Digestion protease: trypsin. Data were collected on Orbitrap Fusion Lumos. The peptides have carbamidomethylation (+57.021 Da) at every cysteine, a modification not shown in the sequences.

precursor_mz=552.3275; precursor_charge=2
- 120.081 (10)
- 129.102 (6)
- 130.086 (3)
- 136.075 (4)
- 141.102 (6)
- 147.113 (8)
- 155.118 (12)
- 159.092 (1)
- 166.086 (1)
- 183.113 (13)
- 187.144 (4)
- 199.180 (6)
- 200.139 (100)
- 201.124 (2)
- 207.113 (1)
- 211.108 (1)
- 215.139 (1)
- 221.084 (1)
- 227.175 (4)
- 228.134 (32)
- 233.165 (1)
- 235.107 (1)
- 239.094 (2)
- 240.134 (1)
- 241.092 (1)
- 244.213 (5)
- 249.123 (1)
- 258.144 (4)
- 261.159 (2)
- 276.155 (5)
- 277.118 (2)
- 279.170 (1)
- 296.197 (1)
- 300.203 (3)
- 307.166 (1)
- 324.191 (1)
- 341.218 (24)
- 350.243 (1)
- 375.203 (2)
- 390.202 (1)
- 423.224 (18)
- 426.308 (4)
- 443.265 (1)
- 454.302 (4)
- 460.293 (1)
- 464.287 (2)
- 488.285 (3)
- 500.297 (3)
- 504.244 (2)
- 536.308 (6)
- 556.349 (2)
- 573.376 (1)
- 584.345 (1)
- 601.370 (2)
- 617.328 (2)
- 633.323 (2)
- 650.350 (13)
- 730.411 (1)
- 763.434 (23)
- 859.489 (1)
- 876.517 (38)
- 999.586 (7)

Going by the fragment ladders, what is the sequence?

Neutral precursor mass: 1102.640 Da, from m/z 552.3275 at charge 2+.

The y-ion series, read from the C-terminus, with a start of 19.018 (water plus a proton):
y1 147.113: +128.095 = K
y2 276.155: +129.042 = E
y3 423.224: +147.069 = F
y4 536.308: +113.084 = L/I
y5 650.350: +114.042 = N
y6 763.434: +113.084 = L/I
y7 876.517: +113.083 = L/I
From the end of the y ladder to the whole peptide (MH+): 227.13 = tentatively A + R, or L/I + N, or Q + V, order unknown

b fragments, read from the N-terminus, starting with one proton (1.007):
b2 228.134: +227.127 = tentatively A + R, or L/I + N, or Q + V, order unknown
b3 341.218: +113.084 = L/I
b4 454.302: +113.084 = L/I

The steps fix [gap 227.127]LLNLFEK, where a mass stands for residues that they leave open. Read L as L or I.

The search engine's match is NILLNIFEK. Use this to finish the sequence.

Gap 227.127 -> NI (227.127)
The whole peptide comes to 1102.639 Da, against 1102.640 measured.

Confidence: 99%
Fragment matches:
a_2 200.14
y_7 876.52
b_2 228.13
b_3 341.22
y_6 763.43
y_3 423.22
y_5 650.35
imm. F 120.08
y_1 147.11
y_1-H2O 129.10
int IL-CO 199.18
y_4 536.31
y_2 276.16
int IL 227.18
b_4 454.30
y_2-H2O 258.14
a_4 426.31
y_1-NH3 130.09
int LNIF 488.29
int NIF 375.20
y_5-NH3 633.32
int FE 277.12
int NIFE 504.24
int IF 261.16
b_2-NH3 211.11
y_7-NH3 859.49
int IFE 390.20
int IF-CO 233.17
int FE-CO 249.12
b_3-NH3 324.19